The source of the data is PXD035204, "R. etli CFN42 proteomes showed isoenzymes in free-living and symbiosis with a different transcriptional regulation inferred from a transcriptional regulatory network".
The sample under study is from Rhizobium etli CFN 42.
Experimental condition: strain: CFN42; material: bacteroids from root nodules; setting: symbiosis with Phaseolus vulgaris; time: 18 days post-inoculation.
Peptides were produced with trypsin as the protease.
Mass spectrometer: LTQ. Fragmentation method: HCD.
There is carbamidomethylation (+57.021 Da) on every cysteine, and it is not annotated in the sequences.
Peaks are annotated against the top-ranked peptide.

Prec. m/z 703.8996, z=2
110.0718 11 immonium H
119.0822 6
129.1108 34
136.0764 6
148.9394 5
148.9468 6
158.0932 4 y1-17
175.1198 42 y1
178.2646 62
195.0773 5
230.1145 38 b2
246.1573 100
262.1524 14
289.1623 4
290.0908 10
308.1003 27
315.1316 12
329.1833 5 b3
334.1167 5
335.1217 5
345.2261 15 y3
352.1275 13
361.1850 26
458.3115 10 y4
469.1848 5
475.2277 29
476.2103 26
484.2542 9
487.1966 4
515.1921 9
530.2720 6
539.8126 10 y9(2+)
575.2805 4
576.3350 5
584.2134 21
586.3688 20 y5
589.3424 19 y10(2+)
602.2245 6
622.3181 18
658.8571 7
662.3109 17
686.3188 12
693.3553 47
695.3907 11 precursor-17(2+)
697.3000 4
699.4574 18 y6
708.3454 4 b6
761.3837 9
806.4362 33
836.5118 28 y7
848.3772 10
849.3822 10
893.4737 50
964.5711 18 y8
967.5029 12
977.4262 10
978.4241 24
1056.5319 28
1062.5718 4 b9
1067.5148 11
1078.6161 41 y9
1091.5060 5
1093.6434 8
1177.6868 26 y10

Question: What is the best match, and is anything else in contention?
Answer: TQVNQHLQIGIR (confidence 99%)

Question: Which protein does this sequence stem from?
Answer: AMP nucleosidase (amn, Q2KAK4), residues 462 to 473.